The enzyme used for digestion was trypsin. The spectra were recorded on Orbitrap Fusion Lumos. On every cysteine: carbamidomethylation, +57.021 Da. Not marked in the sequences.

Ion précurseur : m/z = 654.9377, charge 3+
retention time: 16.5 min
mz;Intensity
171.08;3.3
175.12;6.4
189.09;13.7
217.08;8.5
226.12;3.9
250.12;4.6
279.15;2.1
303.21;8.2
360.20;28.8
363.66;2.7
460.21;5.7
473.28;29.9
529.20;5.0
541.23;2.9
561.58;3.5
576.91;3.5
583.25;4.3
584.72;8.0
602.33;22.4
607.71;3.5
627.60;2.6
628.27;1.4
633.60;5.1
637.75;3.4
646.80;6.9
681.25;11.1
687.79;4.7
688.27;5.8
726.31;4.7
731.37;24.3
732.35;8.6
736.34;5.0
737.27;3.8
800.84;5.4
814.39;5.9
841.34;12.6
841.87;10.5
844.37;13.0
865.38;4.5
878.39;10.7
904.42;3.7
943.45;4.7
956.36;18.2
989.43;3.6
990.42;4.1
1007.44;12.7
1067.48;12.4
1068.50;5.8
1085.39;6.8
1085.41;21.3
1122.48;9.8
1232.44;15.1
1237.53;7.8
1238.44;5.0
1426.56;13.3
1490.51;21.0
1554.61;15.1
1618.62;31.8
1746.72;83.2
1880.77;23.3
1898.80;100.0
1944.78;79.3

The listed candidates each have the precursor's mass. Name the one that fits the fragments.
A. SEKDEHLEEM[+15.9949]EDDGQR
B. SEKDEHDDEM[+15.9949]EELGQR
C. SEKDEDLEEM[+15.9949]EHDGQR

B (SEKDEHDDEM[+15.9949]EELGQR). Ion matches (b and y): 9 for A, 20 for B and 7 for C.

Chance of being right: 0.99
Fragment assignments:
1746.72 → y14+
1618.62 → y13+
473.28 → y4+
360.20 → y3+
731.37 → y6+
602.33 → y5+
1085.41 → b9+
1490.51 → b12+
956.36 → b8+
1232.44 → b10+
189.09 → a2+
1007.44 → y8+
841.34 → b7+
681.25 → b11++
1122.48 → y9+
217.08 → b2+
175.12 → y1+
460.21 → b4+
633.60 → prec-CH4SO+++
726.31 → b6+
687.79 → y11++
943.45 → y8-CH4SO+
990.42 → y8-NH3+
989.43 → y8-H2O+
607.71 → b10-H2O++
363.66 → b6++